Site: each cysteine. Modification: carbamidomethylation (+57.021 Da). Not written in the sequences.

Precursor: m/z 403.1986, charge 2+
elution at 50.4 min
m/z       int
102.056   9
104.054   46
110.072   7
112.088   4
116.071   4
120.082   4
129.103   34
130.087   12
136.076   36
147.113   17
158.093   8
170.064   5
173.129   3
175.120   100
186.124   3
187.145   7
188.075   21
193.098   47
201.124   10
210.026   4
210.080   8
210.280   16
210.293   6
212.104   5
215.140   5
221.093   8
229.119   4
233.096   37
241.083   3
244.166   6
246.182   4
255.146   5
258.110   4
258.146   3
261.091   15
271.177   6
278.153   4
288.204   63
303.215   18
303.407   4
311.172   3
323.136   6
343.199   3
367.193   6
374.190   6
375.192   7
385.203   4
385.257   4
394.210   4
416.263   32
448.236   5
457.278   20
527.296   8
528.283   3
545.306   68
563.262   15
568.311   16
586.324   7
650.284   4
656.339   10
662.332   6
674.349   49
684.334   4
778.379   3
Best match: MEEGALR
Match confidence: 0.98
Elemental formula: C32H56N10O12S
Calculated mass: 804.3800 Da
Precursor error: +3.3 ppm
Intensity explained: 51%
From protein: Glutamyl-tRNA(Gln) amidotransferase subunit B, mitochondrial (GatB, Q9VCD0)
Location: 211-217
Species: Drosophila melanogaster
Precursor neutral mass: 804.383 Da
Order not fixed by the main ion series: G4-A5
Peak identities: 175.12 is y1+ | 288.20 is y2+ | 416.26 is y4+ | 545.31 is y5+ | 674.35 is y6+ | 261.09 is b2+ | 158.09 is y1-NH3+ | 271.18 is y2-NH3+ | 527.30 is y5-H2O+ | 528.28 is y5-NH3+ | 656.34 is y6-H2O+ | 233.10 is a2+ | 258.11 is internal EGA | 102.06 is immonium E | 104.05 is immonium M | 112.09 is immonium R-NH3

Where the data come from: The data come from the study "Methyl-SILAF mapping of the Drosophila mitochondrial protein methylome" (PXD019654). This sample is of Drosophila melanogaster origin. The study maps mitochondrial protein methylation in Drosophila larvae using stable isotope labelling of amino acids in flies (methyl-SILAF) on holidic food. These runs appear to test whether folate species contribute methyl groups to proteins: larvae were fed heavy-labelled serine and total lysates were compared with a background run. enzyme=trypsin. Fragmentation used: HCD.